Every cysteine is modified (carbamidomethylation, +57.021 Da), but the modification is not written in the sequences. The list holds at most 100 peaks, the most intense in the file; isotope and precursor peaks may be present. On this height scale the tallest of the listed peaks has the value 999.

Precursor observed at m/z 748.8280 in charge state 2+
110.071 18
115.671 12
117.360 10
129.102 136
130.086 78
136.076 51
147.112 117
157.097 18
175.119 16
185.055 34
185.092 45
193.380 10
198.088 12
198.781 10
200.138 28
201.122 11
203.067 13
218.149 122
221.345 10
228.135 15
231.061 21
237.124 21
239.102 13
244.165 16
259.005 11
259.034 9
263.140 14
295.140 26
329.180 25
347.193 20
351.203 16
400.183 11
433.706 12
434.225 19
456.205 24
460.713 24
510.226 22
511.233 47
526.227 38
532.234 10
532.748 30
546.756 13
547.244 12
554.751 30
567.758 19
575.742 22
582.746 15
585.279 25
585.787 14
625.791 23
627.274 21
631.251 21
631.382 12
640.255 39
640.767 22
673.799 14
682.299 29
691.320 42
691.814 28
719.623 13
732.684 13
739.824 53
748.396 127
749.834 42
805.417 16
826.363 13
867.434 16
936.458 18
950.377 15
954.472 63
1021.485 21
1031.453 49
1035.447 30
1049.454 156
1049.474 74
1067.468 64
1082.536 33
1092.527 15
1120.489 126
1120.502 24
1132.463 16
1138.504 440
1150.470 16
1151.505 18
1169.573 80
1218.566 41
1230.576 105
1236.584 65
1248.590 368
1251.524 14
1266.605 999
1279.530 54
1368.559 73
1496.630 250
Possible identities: none found

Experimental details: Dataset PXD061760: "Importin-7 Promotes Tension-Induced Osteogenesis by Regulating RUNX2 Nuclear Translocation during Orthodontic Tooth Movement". The biological source of the sample is Rattus norvegicus. Experimental condition: material: bone marrow mesenchymal stem cells (lysate); pull-down: anti-IPO7 antibody; extract: immunoprecipitate. For digestion, trypsin was used. Note that the instrument was Q Exactive. These are deconvoluted peaks, so an ion of higher charge, the precursor included, can appear at its 1+ m/z.